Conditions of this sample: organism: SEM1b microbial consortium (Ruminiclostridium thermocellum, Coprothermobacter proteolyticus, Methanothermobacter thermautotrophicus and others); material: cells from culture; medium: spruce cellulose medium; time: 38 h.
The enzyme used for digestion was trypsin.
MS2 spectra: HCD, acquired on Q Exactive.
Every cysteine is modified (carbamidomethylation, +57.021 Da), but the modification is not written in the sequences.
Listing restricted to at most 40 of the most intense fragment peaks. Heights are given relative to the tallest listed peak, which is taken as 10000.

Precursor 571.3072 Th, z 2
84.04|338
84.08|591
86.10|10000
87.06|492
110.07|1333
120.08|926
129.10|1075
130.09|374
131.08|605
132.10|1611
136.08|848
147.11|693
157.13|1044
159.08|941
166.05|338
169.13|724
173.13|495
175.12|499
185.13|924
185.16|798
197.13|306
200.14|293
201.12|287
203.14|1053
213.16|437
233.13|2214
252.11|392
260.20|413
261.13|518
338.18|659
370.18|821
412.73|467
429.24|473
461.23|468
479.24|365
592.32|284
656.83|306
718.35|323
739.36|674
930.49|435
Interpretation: M(ox)IINHNISAL, 0.50
Peaks accounted for: y1 at 132.10; y2 at 203.14; b2 at 261.13; b6 at 739.36; b6 2+ at 370.18; y2-H2O at 185.13; b2-CH4SO at 197.13; b8-H2O 2+ at 461.23; a2 at 233.13; internal SA-CO at 131.08; internal SA at 159.08; internal IS-CO at 173.13; internal IS at 201.12; internal NH at 252.11; internal INHN at 479.24; immonium L/I at 86.10; immonium N at 87.06; immonium H at 110.07